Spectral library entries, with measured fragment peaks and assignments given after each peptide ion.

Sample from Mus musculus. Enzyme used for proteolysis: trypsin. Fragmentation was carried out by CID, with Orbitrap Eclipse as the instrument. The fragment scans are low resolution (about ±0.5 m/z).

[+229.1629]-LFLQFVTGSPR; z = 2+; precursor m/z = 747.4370
230.2	15	?
255.2	9	y2-17
315.4	13	a1
342.3	4	?
343.3	27	b1
376.4	16	?
416.3	7	y4
439.7	4	?
462.5	9	?
489.3	7	?
490.4	38	b2
500.3	4	y5-17
517.3	14	y5
522.9	10	?
539.9	4	?
559.8	5	?
562.4	15	?
574.5	5	?
575.4	4	?
578.4	4	?
583.7	5	?
589.2	4	?
603.4	27	b3
615.4	4	?
616.3	21	y6
617.9	4	?
632.3	4	?
633.3	4	?
634.0	4	?
637.5	9	?
638.8	5	?
641.2	4	?
647.0	4	?
658.5	5	?
659.4	5	?
672.5	4	?
673.3	5	?
674.0	5	?
677.3	4	?
681.3	4	?
683.2	8	?
688.6	4	?
691.5	4	?
693.4	4	?
696.6	4	?
698.9	4	?
701.6	11	?
703.0	6	?
703.8	11	?
708.7	7	?
711.2	9	?
712.3	7	?
715.2	6	?
715.6	5	?
716.5	11	?
717.2	8	?
719.2	8	?
720.4	14	?
723.8	6	?
725.4	30	?
726.6	24	?
727.6	6	?
729.4	48	?
730.4	46	?
731.4	41	?
732.6	44	?
734.4	6	?
735.4	7	?
736.2	11	?
737.8	4	?
738.6	54	p-18(2+)
763.4	21	y7
765.5	4	?
831.3	5	?
831.9	4	?
850.2	5	?
878.5	25	b5
891.5	39	y8
924.0	4	?
932.6	8	?
977.6	29	b6
1004.6	39	y9
1005.5	7	y9 isotope
1034.5	6	?
1042.7	8	?
1078.6	14	b7
1117.7	6	b8-18
1135.7	10	b8
1151.7	100	y10
1152.8	13	y10 isotope
1194.8	8	?
1204.8	6	b9-18
1222.8	32	b9
1264.7	18	?
1319.8	4	b10
1335.8	6	?
1336.8	37	?
1337.8	33	?
1338.8	40	?
1339.8	22	?
Match probability: 99%

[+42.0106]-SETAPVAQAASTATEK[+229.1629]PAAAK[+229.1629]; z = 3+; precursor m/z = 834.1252
313.3	5	?
342.2	7	b3-18
343.8	10	y5(2+)
376.4	6	y1
404.8	4	?
413.2	12	b4-18
414.0	2	b4-18 isotope
431.2	9	b4
432.2	2	b4 isotope
437.0	4	?
447.3	6	y2
448.4	2	y2 isotope
487.3	3	?
518.4	4	y3
522.5	34	y6(2+)
528.3	2	?
570.3	2	?
575.8	2	?
587.1	7	y7(2+)
588.3	9	?
589.4	3	?
595.4	2	?
599.1	2	?
627.1	3	?
637.3	6	?
638.1	4	?
655.1	21	?
659.4	2	?
660.1	2	?
672.9	7	y9(2+)
684.6	2	?
685.1	3	?
685.6	2	?
686.4	100	y5
687.5	31	y5 isotope
688.5	4	?
690.9	24	y17(3+)
691.9	2	?
692.7	2	?
693.2	3	?
698.3	4	b7
714.7	5	?
723.5	5	y10(2+)
748.0	3	?
748.9	2	?
749.4	2	?
758.2	2	?
760.3	2	?
766.9	6	y11(2+)
767.5	5	?
779.0	2	?
791.2	2	?
802.4	3	y12(2+)
803.0	4	?
816.5	2	?
822.2	6	?
847.3	3	?
848.4	2	?
889.9	2	?
897.4	4	b9
899.1	29	b16-18(2+)
901.9	3	y14(2+)
902.5	4	?
907.9	68	b16(2+)
908.7	77	?
918.5	2	?
931.0	2	?
937.8	5	y15(2+)
968.5	6	b10
969.5	4	b10 isotope
982.9	2	?
983.6	2	?
989.6	2	?
1018.2	2	?
1026.6	2	?
1027.5	10	b19(2+)
1028.3	7	?
1035.5	51	y17(2+)
1036.3	75	?
1055.5	3	b11
1056.5	2	b11 isotope
1063.4	13	b20(2+)
1071.1	2	y18(2+)
1071.5	3	?
1138.6	3	b12-18
1139.5	2	?
1209.6	6	b13-18
1210.6	3	b13-18 isotope
1227.6	3	b13
1228.5	2	b13 isotope
1328.6	4	b14
1329.7	2	b14 isotope
1384.9	4	?
1385.8	3	?
1439.8	6	b15-18
1440.8	4	b15-18 isotope
1457.8	5	b15
1458.8	3	b15 isotope
1815.0	3	b16
1815.9	2	b16 isotope
Match probability: 99%

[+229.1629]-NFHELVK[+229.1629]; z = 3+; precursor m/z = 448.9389
176.1	3	?
215.0	3	?
230.2	7	?
238.2	5	?
243.3	2	?
248.2	2	?
257.4	3	?
258.3	2	?
300.9	17	?
314.8	22	b3(2+)
315.4	4	?
323.9	4	?
332.7	3	?
343.1	2	?
345.1	3	?
347.4	3	?
365.3	15	?
375.2	4	?
376.3	49	y1
377.3	8	y1 isotope
378.1	3	?
378.7	3	?
379.2	100	b4(2+)
379.9	15	?
380.9	4	?
386.4	3	?
393.4	4	?
397.3	3	?
404.6	3	?
406.4	4	?
409.7	3	?
413.2	7	?
415.4	3	?
416.6	3	?
417.7	3	?
419.2	7	?
420.2	3	?
421.1	5	?
421.9	16	?
425.8	4	?
427.2	10	?
428.5	15	?
429.5	4	?
431.0	34	?
432.1	5	?
433.0	30	?
433.7	3	?
434.5	11	?
436.0	84	b5(2+)
437.3	3	?
437.8	2	?
438.7	4	?
440.0	14	?
440.9	4	?
443.0	23	p-18(3+)
443.6	3	?
457.8	3	?
466.8	10	?
471.4	8	?
473.1	4	?
474.3	4	?
475.4	55	y2
476.0	4	?
476.5	6	?
477.9	2	?
485.4	34	b6(2+)
489.5	5	?
491.3	7	b2
492.3	5	?
497.5	3	?
504.4	5	?
506.4	3	?
507.1	3	?
515.3	5	?
515.9	2	?
516.7	6	?
521.7	3	?
529.2	3	?
539.5	4	?
546.5	9	?
571.7	4	?
575.7	4	?
585.7	3	?
587.4	4	?
588.5	35	y3
589.5	3	y3 isotope
594.0	10	?
595.0	12	?
595.8	5	?
596.8	3	?
627.4	2	?
628.3	16	b3
629.4	2	b3 isotope
659.4	3	?
717.4	10	y4
718.5	2	y4 isotope
739.3	5	?
739.9	3	?
740.5	3	?
741.3	6	?
Match probability: 90%